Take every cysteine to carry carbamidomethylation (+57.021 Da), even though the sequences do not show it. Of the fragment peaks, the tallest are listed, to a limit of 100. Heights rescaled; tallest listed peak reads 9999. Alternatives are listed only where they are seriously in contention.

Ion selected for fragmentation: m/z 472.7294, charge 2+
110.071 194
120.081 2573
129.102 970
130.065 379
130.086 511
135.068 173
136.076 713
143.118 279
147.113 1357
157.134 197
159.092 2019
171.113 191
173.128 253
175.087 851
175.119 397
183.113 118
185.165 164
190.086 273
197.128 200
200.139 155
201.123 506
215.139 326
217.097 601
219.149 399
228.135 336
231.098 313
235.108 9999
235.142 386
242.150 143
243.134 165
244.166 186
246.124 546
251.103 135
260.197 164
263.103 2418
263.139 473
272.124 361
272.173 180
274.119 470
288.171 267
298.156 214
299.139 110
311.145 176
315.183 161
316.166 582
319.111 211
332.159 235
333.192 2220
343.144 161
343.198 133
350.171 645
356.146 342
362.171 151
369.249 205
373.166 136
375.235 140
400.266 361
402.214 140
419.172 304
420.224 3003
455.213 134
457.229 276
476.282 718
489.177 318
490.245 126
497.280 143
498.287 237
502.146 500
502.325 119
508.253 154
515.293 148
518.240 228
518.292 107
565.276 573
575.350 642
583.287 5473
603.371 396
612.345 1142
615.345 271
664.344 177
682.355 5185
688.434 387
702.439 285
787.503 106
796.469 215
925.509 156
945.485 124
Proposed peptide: DFVYSWK
Confidence: confident, 99%
Modified residues: none
Elemental formula: C47H61N9O12
Calculated monoisotopic mass: 943.4440 Da
Share of listed intensity explained: 71%
Backbone bonds with an ion: 5 of 6
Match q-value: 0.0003
Order not fixed by the main ion series: D1-F2
Matched peaks: 147.11 y1 +K; 333.19 y2 +W; 420.22 y3 +S; 583.29 y4 +Y; 682.36 y5 +V; 263.10 b2 +DF; 362.17 b3 +V; 129.10 y1-H2O; 130.09 y1-NH3; 315.18 y2-H2O; 316.17 y2-NH3; 402.21 y3-H2O; 565.28 y4-H2O; 664.34 y5-H2O; 235.11 a2; 235.14 int VY-CO; 246.12 int SW-CO; 251.10 int YS; 263.14 int VY; 274.12 int SW; 332.16 int VYS-H2O; 350.17 int VYS; 120.08 Imm-F; 136.08 Imm-Y; 159.09 Imm-W

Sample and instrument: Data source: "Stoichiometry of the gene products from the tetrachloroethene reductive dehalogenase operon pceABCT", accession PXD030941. For digestion, trypsin was used. The experiment used Orbitrap Exploris 480 as its mass spectrometer.